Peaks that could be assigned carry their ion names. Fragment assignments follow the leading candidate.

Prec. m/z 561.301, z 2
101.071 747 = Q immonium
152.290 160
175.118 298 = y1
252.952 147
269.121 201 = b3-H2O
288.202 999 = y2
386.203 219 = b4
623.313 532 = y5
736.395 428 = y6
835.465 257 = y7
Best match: ASQVLGYDLR (99%)
Mods: none; Chemical formula: C49H80N14O16; Share of listed intensity explained: 92%; Cleavages seen: 5 of 9; Organism: Streptococcus pneumoniae; Neutral mass: 1120.587 Da; Order not fixed by the main ion series: A1-Q3, G6-D8

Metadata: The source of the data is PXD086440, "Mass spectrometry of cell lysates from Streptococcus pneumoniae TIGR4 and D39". The study covers Streptococcus pneumoniae TIGR4 and Streptococcus pneumoniae D39. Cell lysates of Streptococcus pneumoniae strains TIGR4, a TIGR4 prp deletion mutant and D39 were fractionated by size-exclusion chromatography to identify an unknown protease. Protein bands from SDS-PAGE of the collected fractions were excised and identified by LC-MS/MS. enzyme=trypsin. How were the spectra acquired? On Q Exactive HF, using HCD.